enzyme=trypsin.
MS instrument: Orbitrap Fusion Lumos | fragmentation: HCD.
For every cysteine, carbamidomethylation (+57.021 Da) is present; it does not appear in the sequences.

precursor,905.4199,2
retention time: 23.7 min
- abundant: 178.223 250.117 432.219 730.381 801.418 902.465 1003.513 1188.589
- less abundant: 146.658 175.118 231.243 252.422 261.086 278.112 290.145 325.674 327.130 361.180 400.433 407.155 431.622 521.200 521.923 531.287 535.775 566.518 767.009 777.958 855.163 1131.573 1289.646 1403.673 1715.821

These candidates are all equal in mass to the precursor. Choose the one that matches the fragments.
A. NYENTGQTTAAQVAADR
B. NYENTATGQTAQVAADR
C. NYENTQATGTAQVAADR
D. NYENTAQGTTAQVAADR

A: NYENTGQTTAAQVAADR.

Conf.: high
Interpreted peaks:
- y10, 1003.513
- y12, 1188.589
- y9, 902.465
- y7, 730.381
- y8, 801.418
- a2, 250.117
- y4, 432.219
- b2, 278.112
- y14, 1403.673
- y5, 531.287
- b3, 407.155
- y1, 175.118
- y2, 290.145
- y3, 361.180
- y13, 1289.646
- y11, 1131.573
- b2-NH3, 261.086
- b4, 521.200